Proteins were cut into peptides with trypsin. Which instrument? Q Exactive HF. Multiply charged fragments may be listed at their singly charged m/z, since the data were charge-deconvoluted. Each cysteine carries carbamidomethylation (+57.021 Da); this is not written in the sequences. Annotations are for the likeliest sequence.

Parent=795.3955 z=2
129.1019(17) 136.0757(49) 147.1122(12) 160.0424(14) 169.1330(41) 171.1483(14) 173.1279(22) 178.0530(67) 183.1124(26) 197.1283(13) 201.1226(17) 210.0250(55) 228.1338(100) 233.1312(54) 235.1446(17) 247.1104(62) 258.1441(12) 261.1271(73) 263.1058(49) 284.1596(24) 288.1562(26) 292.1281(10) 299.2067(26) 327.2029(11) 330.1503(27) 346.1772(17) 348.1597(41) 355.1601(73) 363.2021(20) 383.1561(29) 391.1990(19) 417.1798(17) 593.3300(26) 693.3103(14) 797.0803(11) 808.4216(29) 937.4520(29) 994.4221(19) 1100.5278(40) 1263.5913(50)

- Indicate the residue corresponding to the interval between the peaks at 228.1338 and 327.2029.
  gap=99.0691; residue=valine (V); residue mass=99.0684

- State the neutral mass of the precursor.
  From (m/z − 1.00728) × 2 we get 1588.776 Da.

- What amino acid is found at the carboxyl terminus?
  Lysine, written K.

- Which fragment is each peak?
  - 147.1122: y1 +K
- 593.3300: y5
- 808.4216: y7 +SQ
- 1100.5278: y9 +YE
- 1263.5913: y10 +Y
- 228.1338: b3 +AGV
- 327.2029: b4 +V
- 129.1019: y1-H2O
- 258.1441: y2-H2O
- 299.2067: a4
- 136.0757: imm(Y)

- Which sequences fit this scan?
  AGVVYYESQGFLEK (99%)